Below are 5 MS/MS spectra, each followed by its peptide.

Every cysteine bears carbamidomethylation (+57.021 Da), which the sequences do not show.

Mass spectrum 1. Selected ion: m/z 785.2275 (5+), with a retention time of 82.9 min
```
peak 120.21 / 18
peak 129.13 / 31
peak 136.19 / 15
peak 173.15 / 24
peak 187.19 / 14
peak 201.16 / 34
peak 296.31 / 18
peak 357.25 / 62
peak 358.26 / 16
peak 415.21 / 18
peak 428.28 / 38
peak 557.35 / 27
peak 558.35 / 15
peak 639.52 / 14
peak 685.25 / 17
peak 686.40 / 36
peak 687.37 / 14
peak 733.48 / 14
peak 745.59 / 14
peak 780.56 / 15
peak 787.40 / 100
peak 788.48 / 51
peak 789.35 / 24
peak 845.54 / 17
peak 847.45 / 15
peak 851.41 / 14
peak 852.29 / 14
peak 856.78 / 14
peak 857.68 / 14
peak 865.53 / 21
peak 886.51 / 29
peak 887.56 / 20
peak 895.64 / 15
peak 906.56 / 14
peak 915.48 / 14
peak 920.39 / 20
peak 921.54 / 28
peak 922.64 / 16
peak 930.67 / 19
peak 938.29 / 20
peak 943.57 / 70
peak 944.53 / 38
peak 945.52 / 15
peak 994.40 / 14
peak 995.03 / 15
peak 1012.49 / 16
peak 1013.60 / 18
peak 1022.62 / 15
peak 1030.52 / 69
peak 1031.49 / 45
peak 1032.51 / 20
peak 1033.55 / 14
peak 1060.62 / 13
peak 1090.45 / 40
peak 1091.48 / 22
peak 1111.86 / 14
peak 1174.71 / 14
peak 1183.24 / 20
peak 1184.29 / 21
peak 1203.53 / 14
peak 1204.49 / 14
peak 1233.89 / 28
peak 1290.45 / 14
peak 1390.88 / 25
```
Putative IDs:
1) LSITGTYDLKSVLGQLGITKVFSNGADLSGVTEEAPLK - secure
Protein match: Alpha-1-antitrypsin (SERPINA1, P01009)
Position in protein: 315-352
Species: Homo sapiens
Observed mass: 3921.101 Da
Order not shown by the fragments: L1-S2, I3-T4, G5-D8, L9-S11, V12-L16, G17-I18, T19-L28, P36-K38
Fragment matches: y3 (357.25), y4 (428.28), y5 (557.35), y6 (686.40), y7 (787.40), y8 (886.51), y9 (943.57), y10 (1030.52), y27 3+ (915.48), b2 (201.16), b4 (415.21), b8 (851.41), b16 2+ (845.54), b18 2+ (930.67), y1-H2O (129.13), b3-H2O (296.31), a2 (173.15), imm(F) (120.21), imm(Y) (136.19), y3 13C (358.26), y6 13C (687.37), y7 13C (788.48), y8 13C (887.56), y9 13C (944.53), y10 13C (1031.49)

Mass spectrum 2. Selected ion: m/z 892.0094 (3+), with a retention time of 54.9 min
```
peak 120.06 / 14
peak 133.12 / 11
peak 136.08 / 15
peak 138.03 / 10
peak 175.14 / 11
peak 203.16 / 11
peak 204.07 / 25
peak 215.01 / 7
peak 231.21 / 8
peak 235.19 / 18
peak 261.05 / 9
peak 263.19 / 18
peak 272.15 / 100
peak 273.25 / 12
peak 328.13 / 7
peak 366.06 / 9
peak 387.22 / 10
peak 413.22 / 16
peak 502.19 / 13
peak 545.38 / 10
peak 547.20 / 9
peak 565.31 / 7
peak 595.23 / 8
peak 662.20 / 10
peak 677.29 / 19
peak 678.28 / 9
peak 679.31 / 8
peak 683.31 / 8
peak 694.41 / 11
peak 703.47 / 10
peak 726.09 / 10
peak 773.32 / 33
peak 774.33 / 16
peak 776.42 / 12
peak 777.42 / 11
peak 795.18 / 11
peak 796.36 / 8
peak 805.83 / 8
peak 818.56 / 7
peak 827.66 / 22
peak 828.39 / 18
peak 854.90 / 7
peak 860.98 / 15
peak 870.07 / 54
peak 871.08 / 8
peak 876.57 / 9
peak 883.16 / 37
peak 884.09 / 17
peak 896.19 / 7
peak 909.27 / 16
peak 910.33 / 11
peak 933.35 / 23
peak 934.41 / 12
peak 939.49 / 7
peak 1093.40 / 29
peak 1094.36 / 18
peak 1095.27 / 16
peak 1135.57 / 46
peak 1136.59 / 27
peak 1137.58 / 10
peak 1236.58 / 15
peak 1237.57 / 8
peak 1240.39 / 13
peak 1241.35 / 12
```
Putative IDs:
1) MVCDCENPTVDLFCCPECDPR - secure
Protein match: Protein kinase C-binding protein NELL2 (NELL2, Q99435)
Position in protein: 675-695
Species: Homo sapiens
Observed mass: 2673.006 Da
Order not shown by the fragments: M1-V2, C3-E6, P8-D11, P16-E17
Fragment matches: y1 (175.14), y2 (272.15), y3 (387.22), y4 (547.20), y6 (773.32), y7 (933.35), y8 (1093.40), y9 (1240.39), y10 2+ (677.29), y14 2+ (883.16), b2 (231.21), b6 (795.18), b7 (909.27), b18-H2O 2+ (1135.57), a2 (203.16), imm(F) (120.06), y6 13C (774.33), b7 13C (910.33), y7 13C (934.41), y8 13C (1094.36), y9 13C (1241.35)

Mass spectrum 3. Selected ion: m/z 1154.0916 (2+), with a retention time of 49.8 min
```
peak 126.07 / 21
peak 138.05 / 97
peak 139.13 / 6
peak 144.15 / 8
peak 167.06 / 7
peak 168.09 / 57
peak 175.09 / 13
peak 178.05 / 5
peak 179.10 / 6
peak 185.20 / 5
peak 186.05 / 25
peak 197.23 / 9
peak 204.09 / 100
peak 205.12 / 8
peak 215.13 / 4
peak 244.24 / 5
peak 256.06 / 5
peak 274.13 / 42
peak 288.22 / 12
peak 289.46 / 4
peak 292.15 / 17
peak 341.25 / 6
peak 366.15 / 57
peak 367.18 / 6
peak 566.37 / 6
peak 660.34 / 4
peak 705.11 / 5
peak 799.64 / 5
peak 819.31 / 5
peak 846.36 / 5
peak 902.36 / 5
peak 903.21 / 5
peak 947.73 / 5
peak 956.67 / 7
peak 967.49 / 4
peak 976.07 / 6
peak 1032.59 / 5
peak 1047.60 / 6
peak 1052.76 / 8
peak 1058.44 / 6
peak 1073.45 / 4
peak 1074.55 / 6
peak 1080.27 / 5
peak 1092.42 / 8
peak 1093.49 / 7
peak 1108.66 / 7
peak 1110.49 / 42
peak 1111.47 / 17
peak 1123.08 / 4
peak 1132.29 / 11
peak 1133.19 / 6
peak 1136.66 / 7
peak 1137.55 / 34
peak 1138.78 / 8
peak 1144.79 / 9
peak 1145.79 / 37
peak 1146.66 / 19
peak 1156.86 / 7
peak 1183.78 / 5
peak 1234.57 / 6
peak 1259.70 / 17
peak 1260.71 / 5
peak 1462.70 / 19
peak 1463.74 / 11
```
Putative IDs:
1) LVQYRGEVQAMLGQSTEELR - probable
Protein match: Apolipoprotein E (APOE, P02649)
Position in protein: 133-152
Species: Homo sapiens
Observed mass: 2306.169 Da
Order not shown by the fragments: L1-Q3, Y4-R5, G6-E7, V8-Q9, L12-E18
Fragment matches: y1 (175.09), y2 (288.22), y9 (1032.59), y11 (1234.57), b3 (341.25), b5 (660.34), b7 (846.36), b9 (1073.45), b10 (1144.79), a2 (185.20)

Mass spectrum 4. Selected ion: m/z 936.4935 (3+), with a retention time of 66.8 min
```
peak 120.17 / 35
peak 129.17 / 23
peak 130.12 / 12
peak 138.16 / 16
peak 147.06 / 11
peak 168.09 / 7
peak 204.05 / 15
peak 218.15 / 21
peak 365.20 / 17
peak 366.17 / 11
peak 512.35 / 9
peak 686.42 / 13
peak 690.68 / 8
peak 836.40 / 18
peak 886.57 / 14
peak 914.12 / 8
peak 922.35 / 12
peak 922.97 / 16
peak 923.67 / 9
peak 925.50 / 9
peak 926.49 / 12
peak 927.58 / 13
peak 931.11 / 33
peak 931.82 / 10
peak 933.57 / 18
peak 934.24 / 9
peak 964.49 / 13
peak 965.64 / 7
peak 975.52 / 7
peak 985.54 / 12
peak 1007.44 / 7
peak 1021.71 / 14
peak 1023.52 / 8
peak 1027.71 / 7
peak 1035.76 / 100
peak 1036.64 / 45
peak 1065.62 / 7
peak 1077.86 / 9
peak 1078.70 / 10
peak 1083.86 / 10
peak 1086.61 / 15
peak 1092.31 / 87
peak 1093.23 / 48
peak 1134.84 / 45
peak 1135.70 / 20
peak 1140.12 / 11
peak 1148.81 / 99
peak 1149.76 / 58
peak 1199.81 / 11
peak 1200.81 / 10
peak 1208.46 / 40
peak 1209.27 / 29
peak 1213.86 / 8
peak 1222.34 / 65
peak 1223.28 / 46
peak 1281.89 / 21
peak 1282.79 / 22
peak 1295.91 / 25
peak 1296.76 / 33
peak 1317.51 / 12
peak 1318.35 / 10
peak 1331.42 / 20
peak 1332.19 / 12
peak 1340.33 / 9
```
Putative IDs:
1) YLYEIARRHPYFYAPELLFFAK - probable
Protein match: Albumin (ALB, P02768)
Position in protein: 162-183
Species: Homo sapiens
Observed mass: 2806.459 Da
Order not shown by the fragments: Y1-R8, H9-A14, P15-L17
Fragment matches: y1 (147.06), y2 (218.15), y3 (365.20), y4 (512.35), y8 (964.49), b8 (1065.62), b14 2+ (922.97), b17 2+ (1092.31), b18 2+ (1148.81), b19 2+ (1222.34), b20 2+ (1295.91), b21 2+ (1331.42), y1-H2O (129.17), b16 2+ or y9 (1035.76), imm(F) (120.17), y8 13C (965.64)

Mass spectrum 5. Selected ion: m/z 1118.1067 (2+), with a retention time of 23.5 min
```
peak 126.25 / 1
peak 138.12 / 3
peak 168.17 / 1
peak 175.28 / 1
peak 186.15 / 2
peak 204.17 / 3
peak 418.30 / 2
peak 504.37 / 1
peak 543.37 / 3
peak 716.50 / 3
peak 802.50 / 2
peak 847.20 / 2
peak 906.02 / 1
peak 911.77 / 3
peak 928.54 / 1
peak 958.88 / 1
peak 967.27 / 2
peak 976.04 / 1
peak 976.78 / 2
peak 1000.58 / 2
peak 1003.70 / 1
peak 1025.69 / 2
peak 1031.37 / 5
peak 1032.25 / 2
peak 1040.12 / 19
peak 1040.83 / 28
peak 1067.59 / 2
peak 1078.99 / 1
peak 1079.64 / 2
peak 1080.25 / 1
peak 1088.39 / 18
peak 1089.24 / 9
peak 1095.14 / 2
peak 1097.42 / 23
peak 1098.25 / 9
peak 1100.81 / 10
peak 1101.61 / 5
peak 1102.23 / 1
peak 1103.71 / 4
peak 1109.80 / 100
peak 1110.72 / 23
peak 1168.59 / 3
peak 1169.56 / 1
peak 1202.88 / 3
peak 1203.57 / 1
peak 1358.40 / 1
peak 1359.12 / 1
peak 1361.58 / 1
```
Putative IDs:
1) KREEAPSLRPAPPPISGGGYR - probable
Protein match: Fibrinogen beta chain (FGB, P02675)
Position in protein: 52-72
Species: Homo sapiens
Observed mass: 2234.199 Da
Order not shown by the fragments: K1-E4, A5-R9, P10-Y20
Fragment matches: y12 (1168.59), y17 2+ (847.20), b4 (543.37), b20 2+ (1031.37), y16-H2O 2+ (802.50), y19-H2O 2+ (967.27), y12 13C (1169.56)

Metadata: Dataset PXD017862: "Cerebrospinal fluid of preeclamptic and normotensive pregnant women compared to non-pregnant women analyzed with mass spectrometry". The material is from Homo sapiens. Protease for the digest: trypsin. Mass spectrometer used: Orbitrap Fusion Lumos. The fragment scans are low resolution (about ±0.5 m/z).